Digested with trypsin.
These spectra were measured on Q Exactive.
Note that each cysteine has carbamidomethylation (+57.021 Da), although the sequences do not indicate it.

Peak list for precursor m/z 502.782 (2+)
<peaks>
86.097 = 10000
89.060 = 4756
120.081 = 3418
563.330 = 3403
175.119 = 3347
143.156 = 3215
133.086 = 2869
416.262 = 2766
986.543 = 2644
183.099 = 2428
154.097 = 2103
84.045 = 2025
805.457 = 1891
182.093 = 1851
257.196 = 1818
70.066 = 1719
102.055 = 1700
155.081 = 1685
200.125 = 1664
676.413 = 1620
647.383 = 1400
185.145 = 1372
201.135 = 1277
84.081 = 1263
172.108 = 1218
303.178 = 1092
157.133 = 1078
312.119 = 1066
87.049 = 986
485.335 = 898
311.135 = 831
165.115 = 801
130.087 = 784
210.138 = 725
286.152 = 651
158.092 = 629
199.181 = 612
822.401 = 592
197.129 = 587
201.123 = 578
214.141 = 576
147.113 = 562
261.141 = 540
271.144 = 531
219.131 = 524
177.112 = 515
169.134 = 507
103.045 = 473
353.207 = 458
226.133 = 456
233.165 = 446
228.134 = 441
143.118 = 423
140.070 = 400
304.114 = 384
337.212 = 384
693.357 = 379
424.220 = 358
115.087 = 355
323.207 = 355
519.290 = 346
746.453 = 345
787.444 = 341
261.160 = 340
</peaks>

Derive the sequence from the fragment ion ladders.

At charge 2+, a precursor m/z of 502.782 gives a neutral mass of 1003.549 Da.

Starting from water plus a proton (19.018), the y series reads from the C-terminus:
y1 175.119: +156.101 = R
y2 303.178: +128.059 = Q
y3 416.262: +113.084 = L/I
y4 563.330: +147.068 = F
y5 676.413: +113.083 = L/I
y6 805.457: +129.044 = E
Difference between MH+ and the last y ion: 199.10 = possibly A + Q (order not shown)

That gives <199.10>ELFLQR; these steps do not settle the rest. L = Leu or Ile.

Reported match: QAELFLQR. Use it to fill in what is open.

- QA: calculated 199.096, observed 199.10
Calculated mass 1003.545 Da; observed 1003.549 Da.

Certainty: 99%
Marked peaks: 84.045 (immonium E-H2O), 86.097 (immonium L/I), 102.055 (immonium E), 120.081 (immonium F), 158.092 (y1-NH3), 172.108 (a2), 175.119 (y1), 182.093 (b2-H2O), 233.165 (internal LF-CO), 261.160 (internal LF), 286.152 (y2-NH3), 303.178 (y2), 311.135 (b3-H2O), 312.119 (b3-NH3), 416.262 (y3), 424.220 (b4-H2O), 563.330 (y4), 676.413 (y5), 787.444 (y6-H2O), 805.457 (y6)